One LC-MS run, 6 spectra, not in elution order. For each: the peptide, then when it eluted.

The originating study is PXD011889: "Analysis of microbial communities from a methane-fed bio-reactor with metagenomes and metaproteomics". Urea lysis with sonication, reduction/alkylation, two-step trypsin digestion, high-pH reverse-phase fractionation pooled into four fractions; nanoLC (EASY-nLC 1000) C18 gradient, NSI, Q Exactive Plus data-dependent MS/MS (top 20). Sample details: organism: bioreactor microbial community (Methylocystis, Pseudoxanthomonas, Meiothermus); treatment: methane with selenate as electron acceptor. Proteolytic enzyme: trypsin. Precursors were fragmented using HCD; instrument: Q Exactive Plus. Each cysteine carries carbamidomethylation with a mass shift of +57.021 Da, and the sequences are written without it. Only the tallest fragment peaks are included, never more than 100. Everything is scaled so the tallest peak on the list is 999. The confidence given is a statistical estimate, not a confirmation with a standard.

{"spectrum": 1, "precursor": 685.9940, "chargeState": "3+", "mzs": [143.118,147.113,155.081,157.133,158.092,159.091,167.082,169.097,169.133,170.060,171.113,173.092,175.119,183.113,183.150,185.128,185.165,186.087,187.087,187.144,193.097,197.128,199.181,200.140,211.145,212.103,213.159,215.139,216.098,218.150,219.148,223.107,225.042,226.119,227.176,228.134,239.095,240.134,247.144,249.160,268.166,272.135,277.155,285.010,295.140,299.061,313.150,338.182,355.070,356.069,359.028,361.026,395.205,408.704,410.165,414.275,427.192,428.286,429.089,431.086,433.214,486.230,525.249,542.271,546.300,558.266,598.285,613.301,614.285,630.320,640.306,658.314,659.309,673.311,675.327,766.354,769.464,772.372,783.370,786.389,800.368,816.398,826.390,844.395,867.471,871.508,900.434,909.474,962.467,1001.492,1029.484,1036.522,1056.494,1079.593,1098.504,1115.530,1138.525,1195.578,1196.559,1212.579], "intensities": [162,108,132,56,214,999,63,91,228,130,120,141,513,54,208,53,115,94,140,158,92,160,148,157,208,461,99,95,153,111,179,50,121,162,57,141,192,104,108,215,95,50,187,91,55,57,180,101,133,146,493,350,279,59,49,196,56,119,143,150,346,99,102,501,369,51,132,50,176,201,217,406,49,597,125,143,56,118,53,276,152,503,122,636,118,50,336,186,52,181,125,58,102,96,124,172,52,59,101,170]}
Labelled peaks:
y1-NH3	158.092
imm(W)	159.091
y1	175.119
PNT-H2O internal	295.140
PNT internal	313.150
y2	338.182
y3	395.205
PNTN internal	427.192
b4	486.230
y4-NH3	525.249
y4	542.271
y9++	558.266
y10-NH3++	598.285
a6	630.320
b6-H2O	640.306
b6	658.314
y5	673.311
y6	786.389
a7	816.398
b7-H2O	826.390
b7	844.395
y7	900.434
y8	1001.492
y9-NH3	1098.504
y9	1115.530
b10-H2O	1138.525
y10	1212.579
Best hit: VDRDATWPNTNLMFGYR - 0.99
tR = 43.1 min

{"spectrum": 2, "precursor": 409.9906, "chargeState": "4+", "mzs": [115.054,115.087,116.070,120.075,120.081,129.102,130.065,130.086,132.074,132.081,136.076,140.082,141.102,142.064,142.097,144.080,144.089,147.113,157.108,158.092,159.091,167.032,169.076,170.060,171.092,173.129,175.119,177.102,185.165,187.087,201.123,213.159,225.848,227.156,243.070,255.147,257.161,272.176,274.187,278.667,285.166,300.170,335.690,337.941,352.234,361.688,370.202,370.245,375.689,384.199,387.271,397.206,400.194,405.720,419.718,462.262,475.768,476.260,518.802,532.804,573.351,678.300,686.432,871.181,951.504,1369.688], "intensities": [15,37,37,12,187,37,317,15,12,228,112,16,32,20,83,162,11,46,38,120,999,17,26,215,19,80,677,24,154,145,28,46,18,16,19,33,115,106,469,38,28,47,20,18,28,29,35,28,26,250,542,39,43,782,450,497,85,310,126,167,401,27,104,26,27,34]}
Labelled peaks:
y1-H2O	157.108
y1-NH3	158.092
imm(W)	159.091
y1	175.119
LV-CO internal	185.165
LV internal	213.159
y2-NH3	257.161
LW-CO internal	272.176
y2	274.187
y4-NH3++	278.667
b2	285.166
LW internal	300.170
y3-NH3	370.245
b6-NH3++	375.689
b6++	384.199
y3	387.271
b3	400.194
b7++	419.718
b8++	476.260
b9++	532.804
y4	573.351
y5	686.432
b8	951.504
Best hit: RQDRPNAILWLVR - 0.99
tR = 38.7 min

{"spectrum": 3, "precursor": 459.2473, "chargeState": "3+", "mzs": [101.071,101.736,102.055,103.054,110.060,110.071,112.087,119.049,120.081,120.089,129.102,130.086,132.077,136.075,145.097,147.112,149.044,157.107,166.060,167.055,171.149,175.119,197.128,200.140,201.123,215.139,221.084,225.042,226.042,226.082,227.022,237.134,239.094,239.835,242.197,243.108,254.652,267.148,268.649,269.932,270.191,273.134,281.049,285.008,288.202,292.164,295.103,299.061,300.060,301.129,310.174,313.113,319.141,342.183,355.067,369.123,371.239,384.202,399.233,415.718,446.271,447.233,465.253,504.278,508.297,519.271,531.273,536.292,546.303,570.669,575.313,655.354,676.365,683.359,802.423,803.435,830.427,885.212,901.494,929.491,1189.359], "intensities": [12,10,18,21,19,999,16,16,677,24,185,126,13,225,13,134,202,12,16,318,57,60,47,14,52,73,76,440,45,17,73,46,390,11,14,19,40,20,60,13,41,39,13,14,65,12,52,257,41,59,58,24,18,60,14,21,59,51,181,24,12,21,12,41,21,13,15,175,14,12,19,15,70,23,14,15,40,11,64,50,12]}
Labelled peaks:
imm(E)	102.055
imm(H)	110.071
imm(R-NH3)	112.087
imm(F)	120.081
y1-H2O	129.102
y1-NH3	130.086
imm(Y)	136.075
y1	147.112
VH internal	237.134
a2	242.197
b4++	268.649
b2	270.191
HY-CO internal	273.134
y2-H2O	292.164
HY internal	301.129
y2	310.174
b5++	342.183
a3	371.239
FVH internal	384.202
b3	399.233
b6++	415.718
y3	447.233
b7++	465.253
a4	508.297
b4	536.292
y4	546.303
b5	683.359
b6	830.427
a7	901.494
b7	929.491
Best hit: RIEHFFVHYK - 0.99
tR = 20.1 min

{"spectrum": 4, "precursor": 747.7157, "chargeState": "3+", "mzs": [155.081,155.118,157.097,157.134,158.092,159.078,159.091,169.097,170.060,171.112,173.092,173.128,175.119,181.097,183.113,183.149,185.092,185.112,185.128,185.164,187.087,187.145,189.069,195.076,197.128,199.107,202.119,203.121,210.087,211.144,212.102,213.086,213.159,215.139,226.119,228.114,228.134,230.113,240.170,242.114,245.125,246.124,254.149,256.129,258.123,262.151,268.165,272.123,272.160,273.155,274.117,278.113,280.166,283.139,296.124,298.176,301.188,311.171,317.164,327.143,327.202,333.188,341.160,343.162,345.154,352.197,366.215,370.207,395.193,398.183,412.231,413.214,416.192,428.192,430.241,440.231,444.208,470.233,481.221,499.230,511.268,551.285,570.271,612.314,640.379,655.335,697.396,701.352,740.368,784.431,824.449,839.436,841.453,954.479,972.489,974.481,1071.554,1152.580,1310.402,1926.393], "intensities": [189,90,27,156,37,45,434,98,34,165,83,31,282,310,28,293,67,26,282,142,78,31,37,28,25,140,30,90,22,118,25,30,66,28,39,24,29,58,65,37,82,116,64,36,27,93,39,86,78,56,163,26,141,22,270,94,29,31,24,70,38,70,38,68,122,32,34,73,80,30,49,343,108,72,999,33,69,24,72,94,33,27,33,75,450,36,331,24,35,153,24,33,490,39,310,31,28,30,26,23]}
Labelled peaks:
GP internal	155.081
GV internal	157.097
a2	157.134
y1-NH3	158.092
AS internal	159.078
imm(W)	159.091
PA internal	169.097
AT internal	173.092
y1	175.119
PI-CO internal	183.149
PS internal	185.092
b2	185.128
MG internal	189.069
PI internal	211.144
TAG-H2O internal	212.102
DP internal	213.086
AGV internal	228.134
TAG internal	230.113
SGP internal	242.114
y2-NH3	245.125
SW-CO internal	246.124
b3-H2O	254.149
PAS internal	256.129
WA internal	258.123
y2	262.151
GPI internal	268.165
GVD internal	272.123
b3	272.160
SW internal	274.117
PSL-H2O internal	280.166
PSL internal	298.176
ASW-H2O internal	327.143
y3	333.188
AGVD internal	343.162
ASW internal	345.154
y4-H2O	412.231
y4-NH3	413.214
ASWA internal	416.192
y4	430.241
b4-H2O	440.231
b5-H2O	511.268
b6-H2O	612.314
y6	640.379
y7	697.396
b8-H2O	740.368
y8	784.431
b9-H2O	839.436
y9	841.453
Best hit: IASWATAGVDPSLMGSGPIPASR - 0.99
tR = 43.3 min

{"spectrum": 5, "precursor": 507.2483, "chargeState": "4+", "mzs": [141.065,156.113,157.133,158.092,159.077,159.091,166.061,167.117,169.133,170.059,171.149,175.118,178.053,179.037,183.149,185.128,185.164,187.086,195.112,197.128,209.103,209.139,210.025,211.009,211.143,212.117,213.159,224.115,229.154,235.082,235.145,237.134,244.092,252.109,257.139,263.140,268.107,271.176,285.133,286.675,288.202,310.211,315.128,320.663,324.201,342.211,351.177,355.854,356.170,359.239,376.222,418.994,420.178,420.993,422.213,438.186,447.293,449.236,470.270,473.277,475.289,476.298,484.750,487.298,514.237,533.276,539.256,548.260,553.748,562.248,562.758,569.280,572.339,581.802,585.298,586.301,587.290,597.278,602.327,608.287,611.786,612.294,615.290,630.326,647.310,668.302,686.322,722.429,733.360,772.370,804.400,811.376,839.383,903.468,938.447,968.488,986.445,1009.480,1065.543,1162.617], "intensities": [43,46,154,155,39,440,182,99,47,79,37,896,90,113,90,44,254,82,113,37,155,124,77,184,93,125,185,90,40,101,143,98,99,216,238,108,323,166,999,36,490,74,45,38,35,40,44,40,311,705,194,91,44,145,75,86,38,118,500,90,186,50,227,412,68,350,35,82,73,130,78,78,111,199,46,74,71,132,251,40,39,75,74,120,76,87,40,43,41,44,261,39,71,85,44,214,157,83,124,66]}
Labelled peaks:
TG-H2O internal	141.065
AI-CO internal	157.133
y1-NH3	158.092
TG internal	159.077
imm(W)	159.091
y1	175.118
AI internal	185.128
HA internal	209.103
HV-CO internal	209.139
NH-CO internal	224.115
HV internal	237.134
DQ internal	244.092
NH internal	252.109
a2	257.139
y2-NH3	271.176
b2	285.133
y2	288.202
DQA internal	315.128
y3-NH3	342.211
NHV internal	351.177
b3	356.170
y3	359.239
NHVA internal	422.213
WNH internal	438.186
y4-NH3	470.270
y4	487.298
b5	514.237
b10-NH3++	553.748
b10++	562.248
y10-NH3++	569.280
y5-NH3	585.298
a6	587.290
b6-H2O	597.278
y5	602.327
b11++	611.786
b6	615.290
b12++	647.310
b7	686.322
y6	733.360
y7	804.400
y8	903.468
b9	986.445
Best hit: FHATGTAWNHVAMDQAIR - 0.99
tR = 28.8 min

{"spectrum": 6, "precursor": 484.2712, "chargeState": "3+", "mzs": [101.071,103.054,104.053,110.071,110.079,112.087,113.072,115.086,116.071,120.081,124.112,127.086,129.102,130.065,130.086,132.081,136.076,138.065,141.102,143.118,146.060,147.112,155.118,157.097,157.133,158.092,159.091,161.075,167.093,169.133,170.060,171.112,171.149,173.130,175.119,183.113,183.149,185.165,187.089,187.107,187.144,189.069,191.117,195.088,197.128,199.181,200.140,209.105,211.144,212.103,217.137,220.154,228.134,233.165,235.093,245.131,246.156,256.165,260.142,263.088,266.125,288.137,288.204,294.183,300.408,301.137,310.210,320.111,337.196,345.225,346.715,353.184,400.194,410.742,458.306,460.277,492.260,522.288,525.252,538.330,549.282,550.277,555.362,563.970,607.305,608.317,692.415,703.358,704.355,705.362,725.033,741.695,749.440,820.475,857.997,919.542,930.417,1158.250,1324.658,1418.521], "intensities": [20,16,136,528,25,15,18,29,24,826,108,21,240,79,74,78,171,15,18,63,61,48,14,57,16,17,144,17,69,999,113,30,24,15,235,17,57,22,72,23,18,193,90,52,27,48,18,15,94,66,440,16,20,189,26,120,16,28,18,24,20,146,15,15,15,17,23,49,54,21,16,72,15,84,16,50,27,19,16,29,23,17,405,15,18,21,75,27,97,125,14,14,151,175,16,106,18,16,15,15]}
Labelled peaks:
imm(M)	104.053
imm(H)	110.071
imm(R-NH3)	112.087
y1-NH3	158.092
y1	175.119
a2	217.137
VAG internal	228.134
b2	245.131
y2	246.156
GVV internal	256.165
AGH internal	266.125
MGV internal	288.137
PIV internal	310.210
MMG internal	320.111
y3	345.225
y6++	346.715
y8++	410.742
y4	458.306
y9++	460.277
y11++	538.330
y5	555.362
y6	692.415
y7	749.440
y8	820.475
y9	919.542
Best hit: LMMGVVAGHPIVAR - 0.99
tR = 32.5 min